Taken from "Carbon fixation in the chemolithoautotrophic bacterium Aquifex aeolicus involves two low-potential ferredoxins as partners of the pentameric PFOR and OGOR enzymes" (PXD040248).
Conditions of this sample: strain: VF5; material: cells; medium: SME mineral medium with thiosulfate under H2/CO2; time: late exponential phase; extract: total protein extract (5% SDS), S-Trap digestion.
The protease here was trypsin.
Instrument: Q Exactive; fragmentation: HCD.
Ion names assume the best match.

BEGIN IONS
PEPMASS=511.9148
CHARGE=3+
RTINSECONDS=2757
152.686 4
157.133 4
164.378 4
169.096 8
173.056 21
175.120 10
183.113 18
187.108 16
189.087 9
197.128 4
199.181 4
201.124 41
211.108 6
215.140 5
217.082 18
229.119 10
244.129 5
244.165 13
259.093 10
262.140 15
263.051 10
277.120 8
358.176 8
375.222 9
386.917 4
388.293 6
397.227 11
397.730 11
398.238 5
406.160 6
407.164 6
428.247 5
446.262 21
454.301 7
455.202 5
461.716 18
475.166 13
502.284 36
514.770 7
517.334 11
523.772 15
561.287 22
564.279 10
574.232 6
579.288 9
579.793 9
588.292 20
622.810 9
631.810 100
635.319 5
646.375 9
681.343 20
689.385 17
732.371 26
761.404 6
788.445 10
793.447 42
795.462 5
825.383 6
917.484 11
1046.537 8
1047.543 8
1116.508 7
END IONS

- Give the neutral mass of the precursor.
  1532.723 Da, from (m/z − 1.00728) × 3.

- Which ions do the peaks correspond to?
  {"262.140": "y2 +DK", "375.222": "y3 +L", "446.262": "y4 +A", "561.287": "y5 +N[Deamidated]", "689.385": "y6 +K", "788.445": "y7 +V", "1046.537": "y9 +EE", "523.772": "y9++", "588.292": "y10++ +E", "631.810": "y11++ +S", "681.343": "y12++ +V", "173.056": "b2 +GD", "428.247": "y4-H2O", "514.770": "y9-H2O++", "579.288": "y10-H2O++", "244.129": "a3", "169.096": "internal-VS-H2O", "187.108": "internal-VS", "189.087": "internal-SE-CO", "201.124": "internal-EV-CO", "211.108": "internal-EV-H2O", "217.082": "internal-SE", "229.119": "internal-EV", "259.093": "internal-EE", "475.166": "internal-SEEE", "579.793": "y10-H2O++ M+1", "1047.543": "y9 M+1"}

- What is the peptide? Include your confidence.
  GDVSEEEVKN[Deamidated]ALDK
Confidence: 99%